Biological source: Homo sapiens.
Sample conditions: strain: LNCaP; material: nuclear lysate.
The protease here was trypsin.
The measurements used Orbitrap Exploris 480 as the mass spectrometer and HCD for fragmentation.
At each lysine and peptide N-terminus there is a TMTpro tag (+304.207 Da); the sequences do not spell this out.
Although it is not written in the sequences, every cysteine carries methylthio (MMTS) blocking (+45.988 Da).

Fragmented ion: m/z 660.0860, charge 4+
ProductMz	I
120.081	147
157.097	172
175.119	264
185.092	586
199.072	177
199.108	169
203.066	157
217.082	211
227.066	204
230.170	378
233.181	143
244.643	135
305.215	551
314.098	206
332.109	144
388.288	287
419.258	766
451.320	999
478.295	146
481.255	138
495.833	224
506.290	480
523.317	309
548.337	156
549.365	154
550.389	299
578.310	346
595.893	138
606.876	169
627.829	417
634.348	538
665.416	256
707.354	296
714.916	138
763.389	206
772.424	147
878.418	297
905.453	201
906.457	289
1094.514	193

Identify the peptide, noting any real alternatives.
NSQEDSEDSEDKDVK
Assignment confidence: 99%

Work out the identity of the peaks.
199.072 = int SE-18, 203.066 = int DS, 217.082 = int SE, 305.215 = whole tag, 314.098 = int EDS-18, 332.109 = int EDS, 419.258 = b1, 451.320 = y1, 478.295 = a2, 506.290 = b2, 548.337 = int DK, 549.365 = y4(2+), 550.389 = y2, 606.876 = y5(2+), 634.348 = b3, 665.416 = y3, 714.916 = y7(2+), 763.389 = b4, 772.424 = y8(2+), 878.418 = b5

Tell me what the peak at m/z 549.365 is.
Ion y4(2+) is the peak at m/z 549.365: the last 4 residues (KDVK), charge 2+.

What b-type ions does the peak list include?
b1, b2, b3, b4 and b5.

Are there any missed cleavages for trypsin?
Yes; the enzyme missed 1, after K12.